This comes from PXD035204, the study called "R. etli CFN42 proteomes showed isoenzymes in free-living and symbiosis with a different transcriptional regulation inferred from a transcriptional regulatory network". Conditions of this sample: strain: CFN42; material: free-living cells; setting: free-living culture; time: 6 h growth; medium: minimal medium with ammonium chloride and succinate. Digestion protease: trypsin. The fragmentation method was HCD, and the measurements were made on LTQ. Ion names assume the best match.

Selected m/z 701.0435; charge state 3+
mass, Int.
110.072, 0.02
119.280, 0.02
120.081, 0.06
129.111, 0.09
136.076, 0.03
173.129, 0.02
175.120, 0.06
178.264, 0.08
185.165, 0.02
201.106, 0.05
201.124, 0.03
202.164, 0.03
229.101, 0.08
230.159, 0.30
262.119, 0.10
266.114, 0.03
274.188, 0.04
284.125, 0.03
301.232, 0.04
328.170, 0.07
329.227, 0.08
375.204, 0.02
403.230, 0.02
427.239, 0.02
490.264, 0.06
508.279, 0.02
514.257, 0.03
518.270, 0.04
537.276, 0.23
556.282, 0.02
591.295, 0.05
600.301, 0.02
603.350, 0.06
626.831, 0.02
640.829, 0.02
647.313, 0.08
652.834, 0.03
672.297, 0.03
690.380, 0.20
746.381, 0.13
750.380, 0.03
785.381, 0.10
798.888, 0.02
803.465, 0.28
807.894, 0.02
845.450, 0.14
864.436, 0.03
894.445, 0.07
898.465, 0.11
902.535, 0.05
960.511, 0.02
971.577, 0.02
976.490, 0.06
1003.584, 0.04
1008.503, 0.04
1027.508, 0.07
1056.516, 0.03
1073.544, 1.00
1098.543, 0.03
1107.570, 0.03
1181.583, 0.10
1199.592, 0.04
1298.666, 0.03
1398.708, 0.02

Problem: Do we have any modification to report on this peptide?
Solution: No, none.

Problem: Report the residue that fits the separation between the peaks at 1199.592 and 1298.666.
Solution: Gap 99.074: valine (V), residue mass 99.068.

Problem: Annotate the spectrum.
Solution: 175.120 [y1], 274.188 [y2], 403.230 [y3], 490.264 [y4], 603.350 [y5], 690.380 [y6], 803.465 [y7], 902.535 [y8], 1003.584 [y9], 672.297 [b6], 785.381 [b7], 898.465 [b8], 1027.508 [b9], 514.257 [b9 2+], 1098.543 [b10], 1199.592 [b11], 600.301 [b11 2+], 1298.666 [b12], 1181.583 [b11-H2O], 591.295 [b11-H2O 2+], 640.829 [b12-H2O 2+]

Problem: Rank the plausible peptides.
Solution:
1. GEVRDDIIEATVISISEVR (secure)

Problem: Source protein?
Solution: Ribosome-binding factor A (rbfA, Q2KDZ6), residues 31 to 49.

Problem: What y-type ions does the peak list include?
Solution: y1, y2, y3, y4, y5, y6, y7, y8 and y9.

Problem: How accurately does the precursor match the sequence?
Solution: Error in ppm: +1.1 (calculated m/z 701.0427).

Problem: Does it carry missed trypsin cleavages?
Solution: The missed-cleavage count is 1, with no cut after R4.